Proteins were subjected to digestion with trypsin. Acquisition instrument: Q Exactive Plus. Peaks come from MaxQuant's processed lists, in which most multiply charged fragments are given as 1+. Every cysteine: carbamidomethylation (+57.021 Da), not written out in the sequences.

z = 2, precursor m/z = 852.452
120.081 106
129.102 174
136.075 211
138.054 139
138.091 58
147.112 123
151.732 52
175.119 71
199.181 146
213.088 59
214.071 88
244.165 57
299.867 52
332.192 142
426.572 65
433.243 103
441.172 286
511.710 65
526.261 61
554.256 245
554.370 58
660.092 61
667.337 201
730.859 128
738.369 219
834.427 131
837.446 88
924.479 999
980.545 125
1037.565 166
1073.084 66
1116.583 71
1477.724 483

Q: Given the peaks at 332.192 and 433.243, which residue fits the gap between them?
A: Gap of 101.051 observed, consistent with residue mass 101.048 for threonine (T).

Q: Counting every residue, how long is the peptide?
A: 16 residues in total.

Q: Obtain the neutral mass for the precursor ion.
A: 1702.889 Da, where the mass equals 2 times (m/z − 1.00728).

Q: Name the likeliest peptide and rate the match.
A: ILPDNNISVASFTGQK
Estimated confidence: almost certain

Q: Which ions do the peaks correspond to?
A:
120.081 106 Imm-F
129.102 174 y1-H2O
136.075 211 ?
138.054 139 ?
138.091 58 ?
147.112 123 y1
151.732 52 ?
175.119 71 ?
199.181 146 a2
213.088 59 internal PD
214.071 88 ?
244.165 57 ?
299.867 52 ?
332.192 142 y3
426.572 65 ?
433.243 103 y4
441.172 286 internal PDNN
511.710 65 ?
526.261 61 ?
554.256 245 internal PDNNI
554.370 58 ?
660.092 61 ?
667.337 201 b6
730.859 128 y14-NH3^2+
738.369 219 y7
834.427 131 ?
837.446 88 y8
924.479 999 y9
980.545 125 ?
1037.565 166 b10
1073.084 66 ?
1116.583 71 ?
1477.724 483 y14

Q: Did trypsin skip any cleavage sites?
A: Zero.

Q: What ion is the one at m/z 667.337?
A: m/z 667.337 is assigned as b6, that is, the first 6 residues (ILPDNN), charge 1+.